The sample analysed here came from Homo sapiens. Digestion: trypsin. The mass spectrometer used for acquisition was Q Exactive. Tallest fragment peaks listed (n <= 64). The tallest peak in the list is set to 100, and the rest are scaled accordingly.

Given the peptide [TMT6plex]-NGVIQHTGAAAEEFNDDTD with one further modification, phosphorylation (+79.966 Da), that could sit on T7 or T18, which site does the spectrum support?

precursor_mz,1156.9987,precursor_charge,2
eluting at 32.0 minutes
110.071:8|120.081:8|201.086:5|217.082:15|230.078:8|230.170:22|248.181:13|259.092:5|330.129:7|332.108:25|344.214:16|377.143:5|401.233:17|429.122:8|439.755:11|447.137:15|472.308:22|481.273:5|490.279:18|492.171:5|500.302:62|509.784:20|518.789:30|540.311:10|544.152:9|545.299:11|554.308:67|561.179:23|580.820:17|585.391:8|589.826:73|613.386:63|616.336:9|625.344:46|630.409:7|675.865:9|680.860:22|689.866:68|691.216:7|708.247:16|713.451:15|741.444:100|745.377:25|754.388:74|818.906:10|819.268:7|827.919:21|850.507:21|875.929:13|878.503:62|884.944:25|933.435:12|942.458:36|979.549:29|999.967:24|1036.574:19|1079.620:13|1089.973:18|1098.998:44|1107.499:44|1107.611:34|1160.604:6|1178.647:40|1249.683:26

Localized to T18: [TMT6plex]-NGVIQHTGAAAEEFNDDT[Phospho]D. Looking at b10++ at 589.826, b12++ at 689.866 and b13++ at 754.388, the match is with T18, not with T7.

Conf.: 99%
Peaks accounted for: H immonium = 110.071, F immonium = 120.081, internal AE = 201.086, y2-H3PO4 = 217.082, internal ND = 230.078, tag ion = 230.170, internal EE = 259.092, internal AEE = 330.129, y3-H3PO4 = 332.108, b1 = 344.214, internal FND = 377.143, b2 = 401.233, y4-H3PO4 = 447.137, a3 = 472.308, internal FNDD = 492.171, b3 = 500.302, b9-H2O++ = 545.299, b9++ = 554.308, y5-H3PO4 = 561.179, b10-H2O++ = 580.820, a4 = 585.391, b10++ = 589.826, b4 = 613.386, b11-H2O++ = 616.336, b11++ = 625.344, b12-H2O++ = 680.860, b12++ = 689.866, y6-H3PO4 = 708.247, a5 = 713.451, b5 = 741.444, b13-H2O++ = 745.377, b13++ = 754.388, b14++ = 827.919, a6 = 850.507, b6 = 878.503, b15++ = 884.944, b16++ = 942.458, b7 = 979.549, b17++ = 999.967, b8 = 1036.574, a9 = 1079.620, b9 = 1107.611, b10 = 1178.647, b11 = 1249.683